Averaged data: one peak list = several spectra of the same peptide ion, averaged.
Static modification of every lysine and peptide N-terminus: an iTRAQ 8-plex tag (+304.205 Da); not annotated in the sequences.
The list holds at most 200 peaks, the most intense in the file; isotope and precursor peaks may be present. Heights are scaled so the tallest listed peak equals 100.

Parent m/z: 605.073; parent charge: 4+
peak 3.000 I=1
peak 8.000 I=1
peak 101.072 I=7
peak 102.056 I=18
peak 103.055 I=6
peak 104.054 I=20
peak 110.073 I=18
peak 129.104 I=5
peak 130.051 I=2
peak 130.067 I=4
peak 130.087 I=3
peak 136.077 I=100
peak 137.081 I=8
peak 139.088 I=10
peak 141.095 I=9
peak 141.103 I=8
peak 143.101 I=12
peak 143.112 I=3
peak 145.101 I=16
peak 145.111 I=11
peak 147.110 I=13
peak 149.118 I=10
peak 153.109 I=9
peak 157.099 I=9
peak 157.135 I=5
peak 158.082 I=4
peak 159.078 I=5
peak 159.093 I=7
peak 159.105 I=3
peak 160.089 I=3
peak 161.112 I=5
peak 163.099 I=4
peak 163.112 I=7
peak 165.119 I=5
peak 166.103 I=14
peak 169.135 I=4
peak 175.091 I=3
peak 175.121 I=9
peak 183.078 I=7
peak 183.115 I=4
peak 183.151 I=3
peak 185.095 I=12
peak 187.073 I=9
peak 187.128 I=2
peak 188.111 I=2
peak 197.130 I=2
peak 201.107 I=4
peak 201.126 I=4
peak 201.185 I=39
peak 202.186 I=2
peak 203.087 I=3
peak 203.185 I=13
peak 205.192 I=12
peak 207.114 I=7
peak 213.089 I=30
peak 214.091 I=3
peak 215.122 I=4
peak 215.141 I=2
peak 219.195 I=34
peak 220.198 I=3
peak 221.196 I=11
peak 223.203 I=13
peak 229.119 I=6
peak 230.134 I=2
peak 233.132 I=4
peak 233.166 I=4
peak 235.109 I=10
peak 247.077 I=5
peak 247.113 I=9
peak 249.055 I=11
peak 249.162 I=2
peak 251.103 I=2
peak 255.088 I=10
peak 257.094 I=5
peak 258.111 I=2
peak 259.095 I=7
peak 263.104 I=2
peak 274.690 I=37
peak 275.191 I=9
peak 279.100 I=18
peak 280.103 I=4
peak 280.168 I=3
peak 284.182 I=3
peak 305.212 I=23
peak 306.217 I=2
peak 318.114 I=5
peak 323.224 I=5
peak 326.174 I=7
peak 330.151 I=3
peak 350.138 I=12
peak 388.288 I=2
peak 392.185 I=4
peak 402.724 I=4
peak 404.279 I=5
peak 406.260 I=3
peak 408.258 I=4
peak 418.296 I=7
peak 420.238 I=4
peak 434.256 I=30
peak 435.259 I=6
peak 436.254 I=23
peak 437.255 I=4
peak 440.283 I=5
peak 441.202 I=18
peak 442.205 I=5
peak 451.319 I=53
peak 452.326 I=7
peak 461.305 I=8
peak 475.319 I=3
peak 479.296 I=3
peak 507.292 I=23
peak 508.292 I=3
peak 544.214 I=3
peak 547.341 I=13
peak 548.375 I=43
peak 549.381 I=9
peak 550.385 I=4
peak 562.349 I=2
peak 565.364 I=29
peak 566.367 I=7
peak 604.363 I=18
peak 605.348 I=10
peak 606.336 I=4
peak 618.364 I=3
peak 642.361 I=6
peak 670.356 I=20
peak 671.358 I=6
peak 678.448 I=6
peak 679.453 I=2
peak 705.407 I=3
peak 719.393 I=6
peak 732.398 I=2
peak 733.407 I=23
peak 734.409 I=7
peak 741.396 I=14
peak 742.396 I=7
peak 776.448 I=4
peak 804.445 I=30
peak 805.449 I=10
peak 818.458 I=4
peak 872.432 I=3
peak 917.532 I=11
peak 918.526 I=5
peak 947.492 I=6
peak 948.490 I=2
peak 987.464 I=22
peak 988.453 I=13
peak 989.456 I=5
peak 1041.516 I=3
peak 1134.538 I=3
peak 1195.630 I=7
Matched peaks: y1 +K = 451.319, y2 +P = 548.375, y2(2+) = 274.690, b1 +E = 434.256, b2 +I = 547.341, b4 +GE = 733.407, b5 +A = 804.445, b6 +L = 917.532, b8 +YD = 1195.630, a1 = 406.260, a4 = 705.407, a5 = 776.448, int(GEA) = 258.111, int(PDL) = 326.174, int(YDA) = 350.138, int(LYD) = 392.185, int(PDLD) = 441.202, imm(E) = 102.056, imm(Y) = 136.077, whole tag = 305.212, imm(Y) iso1 = 137.081, y2(2+) iso1 = 275.191, whole tag iso1 = 306.217, b1 iso1 = 435.259, int(PDLD) iso1 = 442.205, y1 iso1 = 452.326, y2 iso1 = 549.381, y2 iso2 = 550.385, b4 iso1 = 734.409, b5 iso1 = 805.449, b6 iso1 = 918.526
Proposed peptide: EIGEALYDAYPDLDPK
Estimated probability: 99%
Modified residues: only the fixed ones
Backbone bonds with an ion: 8 of 15
Source protein: Protein IscX (iscX, P0C0L9)
Protein positions: 10-25
Organism: Escherichia coli
Residues the ladder does not order: G3-E4, Y7-D8, A9-D14

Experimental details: The sample analysed here came from Escherichia coli. For these spectra the fragmentation method was HCD.